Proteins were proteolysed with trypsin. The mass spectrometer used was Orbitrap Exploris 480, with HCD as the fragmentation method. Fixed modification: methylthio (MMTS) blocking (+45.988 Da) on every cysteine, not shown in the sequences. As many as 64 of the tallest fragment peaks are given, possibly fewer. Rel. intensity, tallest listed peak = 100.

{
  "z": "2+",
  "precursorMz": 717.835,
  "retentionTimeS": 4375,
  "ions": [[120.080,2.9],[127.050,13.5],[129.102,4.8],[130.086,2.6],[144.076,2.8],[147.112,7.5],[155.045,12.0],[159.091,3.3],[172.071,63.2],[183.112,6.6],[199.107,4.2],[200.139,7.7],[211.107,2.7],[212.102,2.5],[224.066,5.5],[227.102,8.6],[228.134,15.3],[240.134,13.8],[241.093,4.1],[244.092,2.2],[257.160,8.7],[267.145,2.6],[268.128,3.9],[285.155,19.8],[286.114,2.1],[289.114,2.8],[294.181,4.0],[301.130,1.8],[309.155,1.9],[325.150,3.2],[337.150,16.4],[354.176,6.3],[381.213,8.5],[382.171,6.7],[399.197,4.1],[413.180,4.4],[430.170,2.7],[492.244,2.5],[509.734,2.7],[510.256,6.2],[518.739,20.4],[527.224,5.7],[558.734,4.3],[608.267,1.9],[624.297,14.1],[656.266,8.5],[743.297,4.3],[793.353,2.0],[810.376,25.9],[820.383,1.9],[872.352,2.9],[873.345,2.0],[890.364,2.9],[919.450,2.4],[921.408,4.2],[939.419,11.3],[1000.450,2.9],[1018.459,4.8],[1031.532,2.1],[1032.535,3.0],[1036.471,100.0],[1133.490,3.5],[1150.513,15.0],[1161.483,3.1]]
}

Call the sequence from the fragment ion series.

The precursor, m/z 717.835 with charge state 2+, has neutral mass 1433.655 Da.

y fragments, read from the C-terminus, starting with one water and one proton (19.018):
y1 147.112: +128.094 = K
y2 294.181: +147.069 = F
y3 381.213: +87.032 = S
y4 510.256: +129.043 = E
y5 624.297: +114.041 = N
y6 810.376: +186.079 = W
y7 939.419: +129.043 = E
y8 1036.471: +97.052 = P
y9 1150.513: +114.042 = N
From the last y ion to the whole peptide (MH+): 284.15 = a mass that would fit Q + R

b fragments, read from the N-terminus, starting with one proton (1.007):
b2 172.071: +171.064 = a mass that would fit G + N
b3 285.155: +113.084 = L/I
b4 399.197: +114.042 = N

Partial sequence: [171.064]LNPEWNESFK. Leu and Ile weigh the same, so both are written L.

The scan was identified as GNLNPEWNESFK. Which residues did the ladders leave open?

GN weighs 171.064, for the gap of 171.064.
Whole peptide: calculated 1433.658 Da, measured 1433.655.

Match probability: 99%
Ion assignments: 120.080 imm F | 129.102 y_1-H2O | 130.086 y_1-NH3 | 144.076 a_2 | 147.112 y_1 | 155.045 b_2-NH3 | 159.091 imm W | 172.071 b_2 | 199.107 int. PE-CO | 200.139 int. NL-CO | 212.102 int. NP | 227.102 int. PE | 228.134 int. NL | 244.092 int. NE | 257.160 a_3 | 267.145 b_3-H2O | 268.128 b_3-NH3 | 285.155 b_3 | 294.181 y_2 | 301.130 int. WN | 381.213 y_3 | 382.171 b_4-NH3 | 399.197 b_4 | 413.180 int. PEW | 430.170 int. EWN | 492.244 y_4-H2O | 509.734 y_8-H2O^2+ | 510.256 y_4 | 518.739 y_8^2+ | 527.224 int. NPEW | 608.267 b_6-NH3 | 624.297 y_5 | 656.266 int. PEWNE | 743.297 int. PEWNES | 793.353 b_7-H2O | 810.376 y_6 | 921.408 y_7-H2O | 939.419 y_7 | 1018.459 y_8-H2O | 1036.471 y_8 | 1133.490 y_9-NH3 | 1150.513 y_9